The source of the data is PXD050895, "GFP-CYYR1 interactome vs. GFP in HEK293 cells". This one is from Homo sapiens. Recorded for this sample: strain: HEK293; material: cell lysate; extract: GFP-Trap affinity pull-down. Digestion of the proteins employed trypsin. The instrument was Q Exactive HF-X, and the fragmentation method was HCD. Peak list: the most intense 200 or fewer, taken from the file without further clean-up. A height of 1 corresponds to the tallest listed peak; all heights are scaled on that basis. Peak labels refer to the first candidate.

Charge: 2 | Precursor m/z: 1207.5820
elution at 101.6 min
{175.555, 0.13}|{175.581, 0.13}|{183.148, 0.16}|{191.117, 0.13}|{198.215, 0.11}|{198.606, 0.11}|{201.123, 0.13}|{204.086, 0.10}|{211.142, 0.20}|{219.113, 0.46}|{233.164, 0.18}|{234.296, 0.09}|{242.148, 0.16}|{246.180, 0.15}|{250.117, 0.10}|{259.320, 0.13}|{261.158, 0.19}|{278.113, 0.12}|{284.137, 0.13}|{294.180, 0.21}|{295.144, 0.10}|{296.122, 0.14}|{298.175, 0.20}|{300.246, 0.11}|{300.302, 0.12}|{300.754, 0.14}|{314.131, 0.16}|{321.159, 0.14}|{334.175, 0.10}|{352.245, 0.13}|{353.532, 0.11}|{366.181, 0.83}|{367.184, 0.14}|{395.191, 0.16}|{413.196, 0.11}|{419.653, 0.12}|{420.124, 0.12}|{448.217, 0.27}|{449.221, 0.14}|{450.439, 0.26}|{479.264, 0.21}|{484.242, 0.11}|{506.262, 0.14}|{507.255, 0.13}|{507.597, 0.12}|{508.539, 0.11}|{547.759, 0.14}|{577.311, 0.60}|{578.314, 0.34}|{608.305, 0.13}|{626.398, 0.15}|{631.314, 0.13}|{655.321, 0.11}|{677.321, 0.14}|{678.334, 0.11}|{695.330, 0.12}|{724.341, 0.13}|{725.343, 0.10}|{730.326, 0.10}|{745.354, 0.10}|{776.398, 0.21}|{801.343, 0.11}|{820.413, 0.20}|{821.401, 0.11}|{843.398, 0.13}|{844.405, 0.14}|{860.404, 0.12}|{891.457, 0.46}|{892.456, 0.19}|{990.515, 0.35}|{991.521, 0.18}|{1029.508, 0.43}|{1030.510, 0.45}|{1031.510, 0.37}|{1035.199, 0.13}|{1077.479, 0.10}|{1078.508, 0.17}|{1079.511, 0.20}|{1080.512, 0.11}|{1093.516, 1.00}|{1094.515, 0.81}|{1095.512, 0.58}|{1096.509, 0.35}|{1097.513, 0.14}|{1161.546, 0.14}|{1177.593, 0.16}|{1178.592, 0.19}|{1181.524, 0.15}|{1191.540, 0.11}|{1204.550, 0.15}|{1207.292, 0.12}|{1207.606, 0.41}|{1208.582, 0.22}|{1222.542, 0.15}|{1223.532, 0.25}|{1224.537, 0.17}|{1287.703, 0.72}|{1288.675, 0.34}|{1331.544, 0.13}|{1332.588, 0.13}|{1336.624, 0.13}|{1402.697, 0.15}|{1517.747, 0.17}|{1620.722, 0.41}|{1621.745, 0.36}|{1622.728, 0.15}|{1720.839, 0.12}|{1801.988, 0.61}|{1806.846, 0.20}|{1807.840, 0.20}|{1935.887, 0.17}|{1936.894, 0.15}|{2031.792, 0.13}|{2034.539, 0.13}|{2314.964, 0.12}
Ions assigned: 366.181 b3, 1287.703 y12, 219.113 b2, 891.457 y8, 1620.722 y15, 990.515 y9, 776.398 b7-H2O, 479.264 b4, 820.413 y7, 1807.840 y17 M+1, 298.175 int. PTV, 1806.846 y17, 892.456 y8 M+1, 991.521 y9 M+1, 1935.887 y18, 1517.747 y14, 314.131 int. DPT, 246.180 y2, 1936.894 y18 M+1, 1402.697 y13, 367.184 b3 M+1, 677.321 b6-H2O, 506.262 y4, 296.122 int. DPT-H2O, 191.117 a2, 608.305 b5, 695.330 b6, 860.404 y16²⁺
Best candidate: AFFIESVCDDPTVVASNIMEVK (99%)
Mass error: -2.1 ppm; Bond coverage: 14 of 21; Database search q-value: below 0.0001; Species: Homo sapiens